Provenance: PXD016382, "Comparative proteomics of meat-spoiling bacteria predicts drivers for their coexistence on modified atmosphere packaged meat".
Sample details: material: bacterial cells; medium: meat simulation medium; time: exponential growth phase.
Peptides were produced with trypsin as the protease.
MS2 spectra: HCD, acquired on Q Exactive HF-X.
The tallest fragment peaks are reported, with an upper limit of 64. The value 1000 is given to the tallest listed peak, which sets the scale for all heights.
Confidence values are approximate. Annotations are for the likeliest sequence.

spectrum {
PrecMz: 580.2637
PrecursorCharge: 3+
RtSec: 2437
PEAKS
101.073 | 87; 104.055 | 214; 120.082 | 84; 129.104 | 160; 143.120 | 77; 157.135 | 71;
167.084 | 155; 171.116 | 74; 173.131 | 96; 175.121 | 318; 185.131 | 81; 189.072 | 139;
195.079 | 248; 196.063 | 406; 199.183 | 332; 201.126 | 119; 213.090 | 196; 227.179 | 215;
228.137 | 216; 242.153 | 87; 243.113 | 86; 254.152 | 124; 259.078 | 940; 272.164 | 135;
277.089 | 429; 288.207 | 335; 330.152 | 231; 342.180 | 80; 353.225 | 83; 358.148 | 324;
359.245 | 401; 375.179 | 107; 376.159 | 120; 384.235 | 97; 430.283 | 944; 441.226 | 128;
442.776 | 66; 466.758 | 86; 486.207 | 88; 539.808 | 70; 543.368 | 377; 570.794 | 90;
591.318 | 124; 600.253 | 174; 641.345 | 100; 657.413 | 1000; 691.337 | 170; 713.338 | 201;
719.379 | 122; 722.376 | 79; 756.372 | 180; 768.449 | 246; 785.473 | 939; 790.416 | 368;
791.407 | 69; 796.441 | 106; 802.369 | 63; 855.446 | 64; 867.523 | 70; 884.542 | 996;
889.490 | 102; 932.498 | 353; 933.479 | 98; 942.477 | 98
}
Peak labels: y1 at 175.121, y3 at 441.226, y5 at 641.345, y6 at 756.372, y7 at 855.446, y8 at 942.477, b2 at 189.072, Q immonium at 101.073, M immonium at 104.055, F immonium at 120.082
First choice: MGADFQM(ox)SVDSIHER [0.90]
Elemental formula: C71H111N21O26S2
Theoretical neutral mass: 1737.7451 Da
Share of listed intensity explained: 10%
Bonds covered: 7 of 14
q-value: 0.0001
Looks chimeric with: GLTVAQSTDLR, 2+, precursor 580.83. Ions: b2 at 171.116, b3 at 272.164, y2 at 288.207, y5 at 591.318, y6 at 719.379, y7 at 790.416, y8 at 889.490